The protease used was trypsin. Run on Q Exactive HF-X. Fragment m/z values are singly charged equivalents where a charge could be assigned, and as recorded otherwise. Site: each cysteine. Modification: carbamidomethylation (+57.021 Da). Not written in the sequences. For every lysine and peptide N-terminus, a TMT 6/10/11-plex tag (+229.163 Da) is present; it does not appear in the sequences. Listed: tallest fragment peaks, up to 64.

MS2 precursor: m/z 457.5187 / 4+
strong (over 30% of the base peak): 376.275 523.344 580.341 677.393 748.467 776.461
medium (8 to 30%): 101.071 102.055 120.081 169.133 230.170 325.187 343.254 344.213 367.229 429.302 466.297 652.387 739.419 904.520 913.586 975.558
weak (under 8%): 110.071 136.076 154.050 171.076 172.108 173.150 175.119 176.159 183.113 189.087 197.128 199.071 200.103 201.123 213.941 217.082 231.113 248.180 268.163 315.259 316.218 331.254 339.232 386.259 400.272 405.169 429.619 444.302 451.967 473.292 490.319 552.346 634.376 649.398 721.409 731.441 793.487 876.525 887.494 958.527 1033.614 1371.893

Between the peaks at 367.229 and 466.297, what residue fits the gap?
Spacing 99.068 -> valine (V), residue mass 99.068.

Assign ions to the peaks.
101.071,immonium Q
102.055,immonium E
110.071,immonium H
120.081,immonium F
169.133,int. PV-CO
172.108,int. QA-CO
183.113,int. LS-H2O
189.087,int. SE-CO
197.128,int. PV
199.071,int. SE-H2O
200.103,int. QA
201.123,int. LS
217.082,int. SE
230.170,whole tag
325.187,int. PVQ
339.232,a1
367.229,b1
376.275,y1
466.297,b2
523.344,y2
552.346,a3
580.341,b3
634.376,y3-H2O
649.398,a4
652.387,y3
677.393,b4
721.409,y4-H2O
739.419,y4
748.467,a5
776.461,b5
876.525,a6
887.494,b6-NH3
904.520,b6
958.527,b7-NH3
975.558,b7

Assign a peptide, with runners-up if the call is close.
HVNPVQALSEFK, 99%

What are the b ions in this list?
b1, b2, b3, b4, b5, b6 and b7.

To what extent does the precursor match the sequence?
Since the calculated m/z is 457.5187, the error works out to 0.0 ppm.